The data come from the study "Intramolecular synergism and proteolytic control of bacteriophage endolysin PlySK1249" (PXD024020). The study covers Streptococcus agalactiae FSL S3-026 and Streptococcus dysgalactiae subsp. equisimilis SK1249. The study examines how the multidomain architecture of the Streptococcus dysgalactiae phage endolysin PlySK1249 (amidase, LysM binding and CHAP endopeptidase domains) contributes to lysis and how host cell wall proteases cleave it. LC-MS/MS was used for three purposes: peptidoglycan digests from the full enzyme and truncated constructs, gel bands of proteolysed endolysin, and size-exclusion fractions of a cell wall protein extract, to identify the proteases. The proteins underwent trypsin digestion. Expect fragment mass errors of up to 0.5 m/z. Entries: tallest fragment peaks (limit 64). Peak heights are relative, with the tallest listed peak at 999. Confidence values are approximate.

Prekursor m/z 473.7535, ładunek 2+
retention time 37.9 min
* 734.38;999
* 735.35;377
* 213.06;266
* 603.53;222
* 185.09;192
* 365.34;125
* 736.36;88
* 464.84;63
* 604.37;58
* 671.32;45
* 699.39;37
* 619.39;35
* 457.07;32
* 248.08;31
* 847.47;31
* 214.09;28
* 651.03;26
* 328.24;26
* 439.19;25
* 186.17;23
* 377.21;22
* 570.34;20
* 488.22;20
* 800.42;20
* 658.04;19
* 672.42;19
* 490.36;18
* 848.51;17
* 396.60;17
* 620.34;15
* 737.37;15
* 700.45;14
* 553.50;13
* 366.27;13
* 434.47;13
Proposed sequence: VIDELETK
Est. probability: 90%
Modifications: none; Theoretical neutral mass: 945.5019 Da; Error: -10.0 ppm; Bonds covered: 6 of 7; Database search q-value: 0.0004; Measured neutral mass: 945.492 Da
Identified fragments:
m/z 185.09: a2
m/z 213.06: b2
m/z 248.08: y2
m/z 328.24: b3
m/z 377.21: y3
m/z 439.19: b4-H2O
m/z 464.84: prec-H2O²⁺
m/z 570.34: b5
m/z 619.39: y5
m/z 620.34: y5 13C
m/z 671.32: a6
m/z 699.39: b6
m/z 700.45: b6 13C
m/z 734.38: y6
m/z 735.35: y6 13C
m/z 800.42: b7
m/z 847.47: y7
m/z 848.51: y7 13C